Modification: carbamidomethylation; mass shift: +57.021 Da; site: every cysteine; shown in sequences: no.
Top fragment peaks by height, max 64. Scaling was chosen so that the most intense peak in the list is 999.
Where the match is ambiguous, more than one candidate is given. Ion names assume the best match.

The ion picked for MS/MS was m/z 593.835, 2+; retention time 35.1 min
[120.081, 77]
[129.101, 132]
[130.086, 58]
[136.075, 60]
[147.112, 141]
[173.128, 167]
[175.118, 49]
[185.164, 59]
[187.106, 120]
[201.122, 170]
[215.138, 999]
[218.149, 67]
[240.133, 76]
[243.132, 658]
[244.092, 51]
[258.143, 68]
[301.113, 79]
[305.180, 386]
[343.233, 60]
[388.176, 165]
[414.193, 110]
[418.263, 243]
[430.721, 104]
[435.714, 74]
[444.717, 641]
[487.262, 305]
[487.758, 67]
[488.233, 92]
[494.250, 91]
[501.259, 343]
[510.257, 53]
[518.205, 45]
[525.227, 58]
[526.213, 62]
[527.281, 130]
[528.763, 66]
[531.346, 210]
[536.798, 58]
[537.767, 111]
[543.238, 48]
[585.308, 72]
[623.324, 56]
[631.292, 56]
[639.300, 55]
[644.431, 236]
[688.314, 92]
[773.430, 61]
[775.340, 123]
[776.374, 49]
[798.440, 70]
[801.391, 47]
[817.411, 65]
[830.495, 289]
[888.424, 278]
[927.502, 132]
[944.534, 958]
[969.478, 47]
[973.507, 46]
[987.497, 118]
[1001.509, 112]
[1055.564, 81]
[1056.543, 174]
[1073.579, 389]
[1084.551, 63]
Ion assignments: 147.112: y1, 218.149: y2, 305.180: y3, 418.263: y4, 531.346: y5, 644.431: y6, 830.495: y8, 944.534: y9, 1073.579: y10, 243.132: b2, 414.193: b4, 543.238: b5, 129.101: y1-H2O, 130.086: y1-NH3, 201.122: y2-NH3, 927.502: y9-NH3, 1055.564: y10-H2O, 1056.543: y10-NH3, 525.227: b5-H2O, 526.213: b5-NH3, 639.300: b6-NH3, 215.138: a2, 244.092: internal-EN, 301.113: internal-ENG
Peptide call: IENGELLISAK
Probability: 0.99
Mods: none
Elemental formula: C52H91N13O18
Share of listed intensity explained: 57%
Backbone bonds with an ion: 10 of 10
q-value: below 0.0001
Organism: Caenorhabditis elegans
Residues the ladder does not order: none

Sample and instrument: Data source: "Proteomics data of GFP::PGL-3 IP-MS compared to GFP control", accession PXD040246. The sample analysed here came from Caenorhabditis elegans. The sample: material: embryos; treatment: heat stress (26 °C); extract: GFP-Trap immunoprecipitation. The proteins had been digested by trypsin. MS instrument: Orbitrap Exploris 480 | fragmentation: HCD.